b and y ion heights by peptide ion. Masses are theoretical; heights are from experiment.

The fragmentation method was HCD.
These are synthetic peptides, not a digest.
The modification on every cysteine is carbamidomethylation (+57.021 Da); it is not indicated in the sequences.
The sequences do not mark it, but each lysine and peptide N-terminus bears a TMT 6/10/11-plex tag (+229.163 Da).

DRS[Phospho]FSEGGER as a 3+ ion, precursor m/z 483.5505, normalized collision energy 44
  175.1190 | 1000 = y1
  181.0951 | 20 = y3^2
  209.6059 | 20 = y4^2
  251.1528 | 410 = b2^2
  304.1616 | 50 = y2
  334.6519 | 80 = b3^2
  345.1971 | 420 = b1
  361.1830 | 100 = y3
  418.2045 | 720 = y4
  501.2982 | 60 = b2
  547.2471 | 260 = y5
  634.2791 | 290 = y6
  781.3475 | 150 = y7

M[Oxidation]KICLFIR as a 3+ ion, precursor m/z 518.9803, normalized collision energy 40
  175.1190 | 1000 = y1
  288.2030 | 50 = y2
  367.7354 | 40 = b2^2
  377.2056 | 10 = b1
  424.2774 | 60 = b3^2
  435.2714 | 80 = y3
  504.2928 | 130 = b4^2
  548.3555 | 100 = y4
  560.8348 | 80 = b5^2
  589.8677 | 290 = y7^2
  634.3690 | 30 = b6^2
  708.3862 | 120 = y5
  821.4702 | 110 = y6

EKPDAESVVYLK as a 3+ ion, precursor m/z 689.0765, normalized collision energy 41
  358.7390 | 110 = b2^2
  359.2128 | 140 = b1
  376.2757 | 510 = y1
  464.7788 | 1000 = b4^2
  489.3598 | 400 = y2
  500.2974 | 130 = b5^2
  564.8187 | 490 = b6^2
  608.3347 | 690 = b7^2
  652.4232 | 490 = y3
  657.8689 | 250 = b8^2
  707.4031 | 120 = b9^2
  716.4707 | 110 = b2
  751.4915 | 250 = y4
  788.9348 | 10 = b10^2
  850.5599 | 50 = y5
  854.0083 | 20 = y11^2
  928.5504 | 110 = b4
  937.5920 | 70 = y6
  999.5875 | 30 = b5
  1066.6345 | 20 = y7
  1128.6301 | 70 = b6
  1137.6716 | 60 = y8
  1215.6621 | 70 = b7
  1314.7306 | 40 = b8
  1349.7513 | 40 = y10
  1413.7990 | 30 = b9

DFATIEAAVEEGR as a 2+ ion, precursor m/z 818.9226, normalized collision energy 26
  175.1190 | 240 = y1
  232.1404 | 950 = y2
  345.1971 | 1000 = b1
  361.1830 | 650 = y3
  490.2256 | 130 = y4
  492.2656 | 410 = b2
  563.3027 | 460 = b3
  589.2940 | 80 = y5
  660.3311 | 190 = y6
  664.3503 | 400 = b4
  731.3682 | 670 = y7
  777.4344 | 330 = b5
  860.4108 | 400 = y8
  906.4770 | 560 = b6
  973.4949 | 240 = y9
  977.5141 | 230 = b7
  1048.5513 | 250 = b8
  1074.5426 | 350 = y10
  1145.5797 | 260 = y11
  1147.6196 | 230 = b9
  1276.6622 | 230 = b10
  1292.6481 | 250 = y12
  1405.7048 | 80 = b11

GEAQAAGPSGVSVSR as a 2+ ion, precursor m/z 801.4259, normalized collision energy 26
  175.1190 | 390 = y1
  262.1510 | 170 = y2
  287.1917 | 110 = b1
  416.2343 | 800 = b2
  448.2514 | 230 = y4
  487.2714 | 420 = b3
  604.3413 | 110 = y6
  615.3300 | 730 = b4
  686.3671 | 730 = b5
  757.4042 | 1000 = b6
  788.4261 | 430 = y8
  814.4257 | 620 = b7
  845.4476 | 860 = y9
  916.4847 | 730 = y10
  987.5218 | 640 = y11
  998.5104 | 170 = b9
  1055.5319 | 150 = b10
  1115.5803 | 390 = y12
  1154.6003 | 300 = b11
  1186.6174 | 620 = y13
  1241.6323 | 130 = b12
  1315.6600 | 150 = y14
  1340.7008 | 220 = b13